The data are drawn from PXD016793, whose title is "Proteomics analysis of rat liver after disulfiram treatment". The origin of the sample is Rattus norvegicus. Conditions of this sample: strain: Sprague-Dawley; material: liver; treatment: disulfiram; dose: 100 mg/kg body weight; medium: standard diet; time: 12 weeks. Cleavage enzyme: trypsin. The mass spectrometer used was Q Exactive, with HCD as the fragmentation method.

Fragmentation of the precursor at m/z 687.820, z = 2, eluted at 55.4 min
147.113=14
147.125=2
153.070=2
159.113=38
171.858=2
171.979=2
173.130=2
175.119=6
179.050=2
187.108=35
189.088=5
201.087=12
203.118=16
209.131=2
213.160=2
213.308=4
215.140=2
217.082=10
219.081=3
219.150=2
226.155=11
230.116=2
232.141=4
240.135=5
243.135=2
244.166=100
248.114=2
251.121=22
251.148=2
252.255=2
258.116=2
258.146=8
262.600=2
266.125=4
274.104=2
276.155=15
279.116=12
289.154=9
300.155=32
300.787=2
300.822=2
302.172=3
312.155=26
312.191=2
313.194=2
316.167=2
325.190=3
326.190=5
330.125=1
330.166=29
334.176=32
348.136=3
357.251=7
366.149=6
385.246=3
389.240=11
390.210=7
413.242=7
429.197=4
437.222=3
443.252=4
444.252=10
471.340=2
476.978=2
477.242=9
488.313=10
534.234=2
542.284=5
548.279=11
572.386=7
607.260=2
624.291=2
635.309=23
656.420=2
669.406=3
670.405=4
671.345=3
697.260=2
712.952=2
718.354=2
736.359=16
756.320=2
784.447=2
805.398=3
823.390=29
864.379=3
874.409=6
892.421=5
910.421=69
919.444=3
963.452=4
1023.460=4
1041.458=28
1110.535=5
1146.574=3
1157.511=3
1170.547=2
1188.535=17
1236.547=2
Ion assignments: 159.113 (a2); 175.119 (y1); 187.108 (b2); 232.141 (y2); 316.167 (b3-H2O); 334.176 (b3); 348.136 (int(FMS-H2O)); 366.149 (int(FMS)); 390.210 (y4); 477.242 (y5); 534.234 (b5-H2O); 548.279 (y6); 635.309 (y7); 718.354 (y8-H2O); 736.359 (y8); 823.390 (y9); 910.421 (y10); 1023.460 (y11-H2O); 1041.458 (y11); 1188.535 (y12)
Rank 1: SVFMSSTSASGTGR (confidence 0.99)
Matched intensity: 39% | Bond coverage: 11 of 13 | Neutral mass: 1373.625 Da